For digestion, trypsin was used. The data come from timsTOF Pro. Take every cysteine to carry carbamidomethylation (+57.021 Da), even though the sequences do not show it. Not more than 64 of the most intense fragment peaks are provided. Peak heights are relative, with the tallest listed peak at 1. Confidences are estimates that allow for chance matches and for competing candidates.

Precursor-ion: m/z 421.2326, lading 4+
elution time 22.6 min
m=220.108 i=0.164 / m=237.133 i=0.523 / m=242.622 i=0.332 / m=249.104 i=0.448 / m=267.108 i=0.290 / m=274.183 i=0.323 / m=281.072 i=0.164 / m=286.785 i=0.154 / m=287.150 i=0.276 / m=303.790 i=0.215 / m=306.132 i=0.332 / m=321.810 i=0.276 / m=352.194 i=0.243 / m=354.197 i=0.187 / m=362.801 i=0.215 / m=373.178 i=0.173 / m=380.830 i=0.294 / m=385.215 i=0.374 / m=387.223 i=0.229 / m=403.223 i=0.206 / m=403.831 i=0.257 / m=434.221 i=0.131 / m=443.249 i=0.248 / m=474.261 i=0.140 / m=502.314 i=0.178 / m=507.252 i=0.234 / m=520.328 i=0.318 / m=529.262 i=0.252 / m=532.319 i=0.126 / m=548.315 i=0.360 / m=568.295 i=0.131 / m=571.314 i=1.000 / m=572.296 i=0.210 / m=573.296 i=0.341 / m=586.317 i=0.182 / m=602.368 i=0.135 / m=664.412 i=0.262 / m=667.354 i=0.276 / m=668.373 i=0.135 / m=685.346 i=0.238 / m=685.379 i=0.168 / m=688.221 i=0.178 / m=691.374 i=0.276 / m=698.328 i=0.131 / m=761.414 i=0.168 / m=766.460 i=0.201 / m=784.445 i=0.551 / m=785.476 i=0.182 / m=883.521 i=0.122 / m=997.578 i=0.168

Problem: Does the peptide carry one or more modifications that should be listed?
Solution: None.

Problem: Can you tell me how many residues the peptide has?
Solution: Peptide length = 15 residues.

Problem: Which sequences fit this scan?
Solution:
- VHPHTLVVNNPAEVR - 0.99

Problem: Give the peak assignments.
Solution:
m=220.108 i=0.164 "none" / m=237.133 i=0.523 "b2" / m=242.622 i=0.332 "none" / m=249.104 i=0.448 "none" / m=267.108 i=0.290 "none" / m=274.183 i=0.323 "y2" / m=281.072 i=0.164 "none" / m=286.785 i=0.154 "none" / m=287.150 i=0.276 "none" / m=303.790 i=0.215 "none" / m=306.132 i=0.332 "none" / m=321.810 i=0.276 "none" / m=352.194 i=0.243 "internal-HTL" / m=354.197 i=0.187 "none" / m=362.801 i=0.215 "none" / m=373.178 i=0.173 "none" / m=380.830 i=0.294 "none" / m=385.215 i=0.374 "y3-H2O" / m=387.223 i=0.229 "none" / m=403.223 i=0.206 "y3" / m=403.831 i=0.257 "none" / m=434.221 i=0.131 "none" / m=443.249 i=0.248 "none" / m=474.261 i=0.140 "y4" / m=502.314 i=0.178 "none" / m=507.252 i=0.234 "none" / m=520.328 i=0.318 "none" / m=529.262 i=0.252 "none" / m=532.319 i=0.126 "none" / m=548.315 i=0.360 "internal-PHTLV" / m=568.295 i=0.131 "none" / m=571.314 i=1.000 "y5" / m=572.296 i=0.210 "b5" / m=573.296 i=0.341 "none" / m=586.317 i=0.182 "none" / m=602.368 i=0.135 "none" / m=664.412 i=0.262 "none" / m=667.354 i=0.276 "y6-H2O" / m=668.373 i=0.135 "none" / m=685.346 i=0.238 "y6" / m=685.379 i=0.168 "b6" / m=688.221 i=0.178 "none" / m=691.374 i=0.276 "none" / m=698.328 i=0.131 "none" / m=761.414 i=0.168 "none" / m=766.460 i=0.201 "none" / m=784.445 i=0.551 "b7" / m=785.476 i=0.182 "none" / m=883.521 i=0.122 "b8" / m=997.578 i=0.168 "none"